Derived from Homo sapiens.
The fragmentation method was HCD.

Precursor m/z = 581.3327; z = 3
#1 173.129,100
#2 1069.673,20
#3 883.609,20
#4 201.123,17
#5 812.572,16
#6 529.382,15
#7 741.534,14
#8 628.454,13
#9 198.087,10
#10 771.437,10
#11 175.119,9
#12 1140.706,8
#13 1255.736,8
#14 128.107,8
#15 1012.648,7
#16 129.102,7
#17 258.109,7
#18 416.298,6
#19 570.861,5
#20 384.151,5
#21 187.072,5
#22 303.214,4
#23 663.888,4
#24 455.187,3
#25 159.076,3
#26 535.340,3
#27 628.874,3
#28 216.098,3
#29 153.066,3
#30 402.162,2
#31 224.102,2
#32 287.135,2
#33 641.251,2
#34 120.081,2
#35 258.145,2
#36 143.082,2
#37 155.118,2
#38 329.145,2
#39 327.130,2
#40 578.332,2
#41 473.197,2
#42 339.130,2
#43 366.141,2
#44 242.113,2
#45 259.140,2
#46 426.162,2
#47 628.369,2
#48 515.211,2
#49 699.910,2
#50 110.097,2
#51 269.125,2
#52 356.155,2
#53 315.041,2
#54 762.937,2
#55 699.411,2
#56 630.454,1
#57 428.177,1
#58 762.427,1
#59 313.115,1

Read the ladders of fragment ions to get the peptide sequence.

The neutral mass is 1740.976 Da for the 3+ precursor at m/z 581.3327.

Series: y; read from: C-terminus; start: water plus a proton (19.018):
y1 175.119: +156.101 = R
y2 303.214: +128.095 = K
y3 416.298: +113.084 = L/I
y4 529.382: +113.084 = L/I
y5 628.454: +99.072 = V
y6 741.534: +113.080 = L/I
y7 812.572: +71.038 = A
y8 883.609: +71.037 = A
y9 1012.648: +129.039 = E
y10 1069.673: +57.025 = G
y11 1140.706: +71.033 = A
y12 1255.736: +115.030 = D
From the end of the y ladder to the whole peptide (MH+): 486.25 = an unresolved gap

b series read N-terminus first; origin at a proton (1.007):
b2 201.123: +200.116 = a gap (could be L/I + S, or T + V, in either order)
b3 258.145: +57.022 = G

The complement of y 1255.736 lies 229.11 from b 258.145: a gap (could be Q + T, in either order)

That gives <gap 200.116>G<gap 229.11>DAGEAALVLLKR; these steps do not settle the rest. Mass does not tell L from I, so L stands for either.

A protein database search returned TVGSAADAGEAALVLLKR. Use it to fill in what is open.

- TV: calculated 200.116, observed 200.116
- SAA: calculated 229.106, observed 229.11
The whole peptide comes to 1740.973 Da, against 1740.976 measured.

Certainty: 99%
Fragment matches: y1 at 175.12, y2 at 303.21, y3 at 416.30, y4 at 529.38, y5 at 628.45, y6 at 741.53, y7 at 812.57, y8 at 883.61, y9 at 1012.65, y10 at 1069.67, y10++ at 535.34, y11 at 1140.71, y11++ at 570.86, y12 at 1255.74, y12++ at 628.37, y13++ at 663.89, y14++ at 699.41, y16++ at 771.44, b2 at 201.12, b3 at 258.15, y16-H2O++ at 762.43, a2 at 173.13, AA internal at 143.08, SA internal at 159.08, AD internal at 187.07, GSA-H2O internal at 198.09, GSA internal at 216.10, AAD internal at 258.11, GSAA internal at 287.14, AADA internal at 329.15, y14++ isotope at 699.91